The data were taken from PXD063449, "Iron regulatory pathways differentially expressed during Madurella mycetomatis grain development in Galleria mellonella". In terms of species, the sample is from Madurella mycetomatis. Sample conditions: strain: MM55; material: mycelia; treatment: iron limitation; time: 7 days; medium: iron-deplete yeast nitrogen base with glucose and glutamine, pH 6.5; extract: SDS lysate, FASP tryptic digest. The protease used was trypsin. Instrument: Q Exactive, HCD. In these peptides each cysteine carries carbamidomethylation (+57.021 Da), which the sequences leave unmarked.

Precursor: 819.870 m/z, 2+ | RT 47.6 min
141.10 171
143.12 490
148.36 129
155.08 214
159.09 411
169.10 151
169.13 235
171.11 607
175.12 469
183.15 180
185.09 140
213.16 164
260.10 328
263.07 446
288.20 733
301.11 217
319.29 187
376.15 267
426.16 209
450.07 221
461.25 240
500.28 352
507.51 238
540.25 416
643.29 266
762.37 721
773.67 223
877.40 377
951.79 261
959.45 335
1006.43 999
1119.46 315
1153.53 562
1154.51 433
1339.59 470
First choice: AVEWFEDTAESQAR
How sure: confident
Chemical formula: C71H103N19O26 | Matched intensity: 44% | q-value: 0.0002 | Protein: Mitotic checkpoint protein BUB3.2 (MMYC01_200147, A0A150ASI4) | Location: 227-240 | Species: Madurella mycetomatis | Neutral mass: 1637.725 Da
Assigned peaks: y9 at 1006.43, y7 at 762.37, b2 at 171.11, y10 at 1153.53, a2 at 143.12, y11 at 1339.59, y1 at 175.12, imm. W at 159.09, y8 at 877.40, y4 at 461.25